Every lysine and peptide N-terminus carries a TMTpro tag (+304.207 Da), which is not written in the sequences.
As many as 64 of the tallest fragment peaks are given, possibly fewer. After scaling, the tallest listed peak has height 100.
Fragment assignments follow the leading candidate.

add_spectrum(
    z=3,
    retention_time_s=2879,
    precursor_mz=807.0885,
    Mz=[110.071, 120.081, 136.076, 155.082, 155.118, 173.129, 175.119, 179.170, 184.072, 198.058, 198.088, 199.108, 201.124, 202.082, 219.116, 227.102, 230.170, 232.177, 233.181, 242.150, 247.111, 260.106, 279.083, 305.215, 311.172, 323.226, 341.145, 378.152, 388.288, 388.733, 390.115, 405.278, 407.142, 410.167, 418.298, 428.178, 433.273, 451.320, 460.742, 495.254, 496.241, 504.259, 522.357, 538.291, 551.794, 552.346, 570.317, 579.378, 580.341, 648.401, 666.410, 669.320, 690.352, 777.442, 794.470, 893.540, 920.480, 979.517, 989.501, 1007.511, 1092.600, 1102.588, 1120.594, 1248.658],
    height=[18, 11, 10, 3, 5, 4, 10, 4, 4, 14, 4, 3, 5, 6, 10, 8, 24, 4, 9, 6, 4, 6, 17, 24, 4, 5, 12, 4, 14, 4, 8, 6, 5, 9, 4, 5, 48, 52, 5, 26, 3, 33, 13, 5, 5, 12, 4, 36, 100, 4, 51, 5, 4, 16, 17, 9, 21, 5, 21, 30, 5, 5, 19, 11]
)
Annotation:
  451.320 y(1) +K
  522.357 y(2) +A
  579.378 y(3) +G
  666.410 y(4) +S
  794.470 y(5) +Q
  893.540 y(6) +V
  433.273 b(1) +Q
  580.341 b(2) +F
  920.480 b(5) +PEN
  1007.511 b(6) +S
  1120.594 b(7) +L
  1248.658 b(8) +Q
  648.401 y(4)-H2O
  777.442 y(5)-NH3
  388.733 y(5)-H2O 2+
  989.501 b(6)-H2O
  1102.588 b(7)-H2O
  405.278 a(1)
  552.346 a(2)
  979.517 a(6)
  1092.600 a(7)
  173.129 int(SL-CO)
  184.072 int(NS-H2O)
  199.108 int(PE-CO)
  201.124 int(SL)
  202.082 int(NS)
  219.116 int(M[Oxidation]V-CO)
  227.102 int(PE)
  242.150 int(LQ)
  247.111 int(M[Oxidation]V)
  260.106 int(QM)
  279.083 int(MM[Oxidation])
  341.145 int(PEN)
  378.152 int(MM[Oxidation]V)
  407.142 int(QMM[Oxidation])
  428.178 int(PENS)
  669.320 int(PENSLQ)
  120.081 F immonium
  305.215 tag ion
Leading candidate: QFPENSLQMM[Oxidation]VQSGAK
Confidence: 85%
Close rivals: QFPENSLQM[Oxidation]MVQSGAK [10%]
The peaks do not settle the modification site.
Mods: oxidation on M10 | Formula: C92[13C]14H173N23[15N]4O32S2 | Calculated mass: 2418.2532 Da | Precursor error: -4.0 ppm | Intensity explained: 73% | Backbone bonds with an ion: 12 of 15 | From protein: DNA-directed RNA polymerase I subunit RPA1 (POLR1A, O95602) | Residues: 888-903 | Precursor neutral mass: 2418.244 Da

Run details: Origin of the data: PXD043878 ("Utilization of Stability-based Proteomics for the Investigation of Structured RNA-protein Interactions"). The origin of the sample is Homo sapiens. The protease here was trypsin. These are HCD spectra acquired on Orbitrap Exploris 480.